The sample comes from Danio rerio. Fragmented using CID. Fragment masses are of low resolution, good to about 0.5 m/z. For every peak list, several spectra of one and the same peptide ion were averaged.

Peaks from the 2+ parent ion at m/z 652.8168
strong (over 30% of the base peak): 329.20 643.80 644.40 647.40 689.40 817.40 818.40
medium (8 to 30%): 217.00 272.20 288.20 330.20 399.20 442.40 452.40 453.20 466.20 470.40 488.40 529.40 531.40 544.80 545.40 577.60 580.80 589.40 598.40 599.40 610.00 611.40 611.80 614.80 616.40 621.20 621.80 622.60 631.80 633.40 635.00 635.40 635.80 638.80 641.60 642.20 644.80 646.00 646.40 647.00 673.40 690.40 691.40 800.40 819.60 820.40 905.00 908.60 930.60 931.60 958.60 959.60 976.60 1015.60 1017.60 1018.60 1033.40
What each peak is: y2+ +PR (272.20) | y3+ +G (329.20) | y4+ +L (442.40) | y5+ +S (529.40) | y6+ +C[+57.0215] (689.40) | y7+ +Q (817.40) | y8+ +I (930.60) | y9+ +S (1017.60) | b3+ +TDA (288.20) | b5+ +SI (488.40) | b6+ +Q (616.40) | b9+ +C[+57.0215]SL (976.60) | b5-H2O+ (470.40) | b6-H2O+ (598.40) | b9-H2O+ (958.60) | b10-H2O+ (1015.60) | p-H2O++ (643.80) | y6+ iso1 (690.40) | y7+ iso1 (818.40) | y8+ iso1 (931.60) | y9+ iso1 (1018.60)
Best hit: TDASIQC[+57.0215]SLGPR
Conf.: 99%
Other possibilities: none
Chemical formula: C52H89N17O20S; Monoisotopic mass: 1303.6190 Da; Share of listed intensity explained: 49%; Bond coverage: 8 of 11; Source protein: Zygote arrest protein 1 (zar1, Q7T3T8); Order taken from the database: T1-A3, P11-R12